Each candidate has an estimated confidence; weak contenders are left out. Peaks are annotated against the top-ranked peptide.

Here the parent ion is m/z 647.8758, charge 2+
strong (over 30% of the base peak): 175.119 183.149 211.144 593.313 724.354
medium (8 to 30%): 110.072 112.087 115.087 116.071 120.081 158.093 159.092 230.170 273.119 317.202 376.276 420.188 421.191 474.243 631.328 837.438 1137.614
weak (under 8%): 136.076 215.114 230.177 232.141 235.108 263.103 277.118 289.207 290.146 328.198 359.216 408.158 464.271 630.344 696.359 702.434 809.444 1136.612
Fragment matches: 112.087 Imm-R-NH3 | 120.081 Imm-F | 158.093 y1-NH3 | 175.119 y1 | 215.114 y2-NH3 | 230.170 cleaved tag | 232.141 y2 | 277.118 int. FE | 289.207 a1 | 317.202 b1 | 328.198 y3-NH3 | 408.158 int. FEM | 464.271 b2 | 593.313 b3 | 696.359 a4 | 702.434 y6 | 724.354 b4 | 809.444 a5 | 837.438 b5
Matches:
  (+229.16)-SFEMLILGR | 0.99
Modifications: a TMT 6/10/11-plex tag on the N-terminus | Elemental formula: C56[13C]4H100N13[15N]O15S | Calculated mass: 1293.7318 Da | Precursor error: +4.1 ppm | Matched intensity: 58% | Cleavages seen: 7 of 8 | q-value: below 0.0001 | Protein match: Solute carrier family 2, facilitated glucose transporter member 1 (SLC2A1, P11166) | Species: Homo sapiens

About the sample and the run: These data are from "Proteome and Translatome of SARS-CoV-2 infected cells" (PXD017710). The origin of the sample is Homo sapiens. Conditions of this sample: run type: fraction series; material: cells; fraction: 7. Enzyme used for proteolysis: trypsin. Instrument: Q Exactive HF (fragmentation by HCD).